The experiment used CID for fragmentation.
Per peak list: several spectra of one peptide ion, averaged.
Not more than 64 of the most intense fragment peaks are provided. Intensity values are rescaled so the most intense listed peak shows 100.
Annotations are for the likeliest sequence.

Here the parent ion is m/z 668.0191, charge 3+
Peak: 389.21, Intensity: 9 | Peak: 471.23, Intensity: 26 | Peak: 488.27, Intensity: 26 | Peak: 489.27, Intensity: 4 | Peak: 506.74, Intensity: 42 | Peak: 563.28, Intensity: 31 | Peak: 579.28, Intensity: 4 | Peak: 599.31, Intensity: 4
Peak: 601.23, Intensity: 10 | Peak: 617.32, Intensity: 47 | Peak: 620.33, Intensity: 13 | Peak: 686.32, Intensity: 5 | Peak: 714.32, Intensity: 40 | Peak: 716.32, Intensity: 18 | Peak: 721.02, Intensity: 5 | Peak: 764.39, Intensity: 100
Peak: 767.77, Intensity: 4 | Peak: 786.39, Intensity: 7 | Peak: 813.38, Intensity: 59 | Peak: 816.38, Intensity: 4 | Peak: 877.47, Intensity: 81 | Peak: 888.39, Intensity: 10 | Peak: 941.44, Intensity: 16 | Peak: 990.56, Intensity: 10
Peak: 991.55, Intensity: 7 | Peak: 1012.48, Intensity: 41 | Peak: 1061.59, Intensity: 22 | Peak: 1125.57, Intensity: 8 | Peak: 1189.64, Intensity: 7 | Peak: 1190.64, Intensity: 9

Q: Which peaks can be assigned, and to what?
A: 389.21 = y3 | 488.27 = y4 | 617.32 = y5 | 764.39 = y6 | 877.47 = y7 | 990.56 = y8 | 1061.59 = y9 | 1189.64 = y10 | 601.23 = b6 | 714.32 = b7 | 813.38 = b8 | 941.44 = b9 | 471.23 = b9++ | 1012.48 = b10 | 506.74 = b10++ | 1125.57 = b11 | 563.28 = b11++ | 599.31 = y5-H2O | 686.32 = a7 | 489.27 = int LFEV | 991.55 = y8 iso1 | 1190.64 = y10 iso1

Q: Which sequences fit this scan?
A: M(ox)AHSTGLVQAILFEVVDR
Probability: 0.99

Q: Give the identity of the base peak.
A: Peak m/z 764.39 -> y6: the last 6 residues (FEVVDR), charge 1+.

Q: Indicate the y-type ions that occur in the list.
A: y3, y4, y5, y6, y7, y8, y9 and y10.

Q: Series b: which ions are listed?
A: b6, b7, b8, b9, b10 and b11.

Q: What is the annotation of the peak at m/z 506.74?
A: m/z: 506.74 | Ion: b10++ | Description: the first 10 residues (MAHSTGLVQA), charge 2+